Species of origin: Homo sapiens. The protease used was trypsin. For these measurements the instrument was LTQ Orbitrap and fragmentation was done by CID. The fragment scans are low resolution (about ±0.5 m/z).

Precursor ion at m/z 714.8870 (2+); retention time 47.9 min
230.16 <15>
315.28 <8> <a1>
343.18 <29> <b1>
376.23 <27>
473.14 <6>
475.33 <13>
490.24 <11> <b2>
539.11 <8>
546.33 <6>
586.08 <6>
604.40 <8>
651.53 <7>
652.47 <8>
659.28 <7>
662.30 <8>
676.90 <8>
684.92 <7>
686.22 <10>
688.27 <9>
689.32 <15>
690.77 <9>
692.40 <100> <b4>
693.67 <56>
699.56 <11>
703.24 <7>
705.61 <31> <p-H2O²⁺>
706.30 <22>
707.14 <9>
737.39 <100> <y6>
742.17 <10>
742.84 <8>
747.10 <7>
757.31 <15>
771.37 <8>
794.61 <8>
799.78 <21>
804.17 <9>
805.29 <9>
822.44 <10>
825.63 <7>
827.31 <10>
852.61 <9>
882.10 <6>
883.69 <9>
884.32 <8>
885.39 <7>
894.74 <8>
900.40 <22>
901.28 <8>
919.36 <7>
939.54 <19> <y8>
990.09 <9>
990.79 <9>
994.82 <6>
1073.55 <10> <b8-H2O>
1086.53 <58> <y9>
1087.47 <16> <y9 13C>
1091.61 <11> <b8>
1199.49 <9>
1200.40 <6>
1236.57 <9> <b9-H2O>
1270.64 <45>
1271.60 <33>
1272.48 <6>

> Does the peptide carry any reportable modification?
Yes, this peptide carries a TMT 6/10/11-plex tag on the N-terminus.

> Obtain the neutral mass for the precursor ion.
Neutral mass = 2 × (m/z − 1.00728) = 1427.759 Da.

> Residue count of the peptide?
The peptide has 10 residues.

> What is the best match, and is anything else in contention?
1. (tmt)-IFSDLNATYR, 0.99

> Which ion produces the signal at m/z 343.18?
At m/z 343.18: b1, corresponding to the first residue (I), charge 1+.